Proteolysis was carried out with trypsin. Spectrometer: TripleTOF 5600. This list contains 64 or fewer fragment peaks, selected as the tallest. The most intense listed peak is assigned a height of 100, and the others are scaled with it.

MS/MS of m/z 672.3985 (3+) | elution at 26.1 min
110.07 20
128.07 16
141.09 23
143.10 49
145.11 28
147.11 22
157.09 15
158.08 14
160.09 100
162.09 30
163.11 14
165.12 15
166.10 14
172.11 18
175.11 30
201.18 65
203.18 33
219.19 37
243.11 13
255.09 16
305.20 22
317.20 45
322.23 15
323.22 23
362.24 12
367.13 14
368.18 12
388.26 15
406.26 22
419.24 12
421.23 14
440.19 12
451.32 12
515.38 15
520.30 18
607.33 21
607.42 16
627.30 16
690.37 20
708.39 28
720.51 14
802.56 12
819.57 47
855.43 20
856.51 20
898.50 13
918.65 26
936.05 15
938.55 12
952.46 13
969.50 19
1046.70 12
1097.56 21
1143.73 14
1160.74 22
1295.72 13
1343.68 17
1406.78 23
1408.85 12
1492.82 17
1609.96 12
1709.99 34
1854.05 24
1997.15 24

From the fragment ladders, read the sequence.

The 3+ precursor ion, m/z 672.3985, has neutral mass 2014.174 Da.

y ladder as read from the C-terminus, with water plus a proton (19.018) as the base:
y2 607.42: +588.40 = tentatively K(+304.21) + R, order unknown
y3 720.51: +113.09 = L/I
y4 819.57: +99.06 = V
y5 918.65: +99.08 = V
y6 1046.70: +128.05 = Q
y7 1160.74: +114.04 = N
y9 1408.85: +248.11 = tentatively F + T, order unknown
Mass difference, last y ion to MH+: 606.33 = residues left unassigned

b ladder from the N-terminus, baseline proton = 1.007:
b1 406.26: +405.25 = T with the terminal +304.21
b2 520.30: +114.04 = N
b3 607.33: +87.03 = S
b4 708.39: +101.06 = T
b6 969.50: +261.11 = tentatively F + N, order unknown
b7 1097.56: +128.06 = Q

Across the two ladders, b 708.39 to the complement of y 1160.74: 147.06 = F

Sequence with mass gaps: [iTRAQ8plex]-TNSTFNQVVL[gap 588.40]. L stands for leucine or isoleucine, which have the same mass.

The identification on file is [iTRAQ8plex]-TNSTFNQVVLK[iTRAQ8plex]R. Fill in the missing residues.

Gap 588.40 -> K[iTRAQ8plex]R (588.401)
The peptide's calculated mass is 2014.178 Da.

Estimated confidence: 99%
Assignments:
y2: 607.42
y3: 720.51
y4: 819.57
y5: 918.65
y6: 1046.70
y7: 1160.74
y9: 1408.85
y11: 1609.96
b1: 406.26
b2: 520.30
b3: 607.33
b4: 708.39
b5: 855.43
b6: 969.50
b7: 1097.56
y4-NH3: 802.56
y7-NH3: 1143.73
b4-H2O: 690.37
b6-NH3: 952.46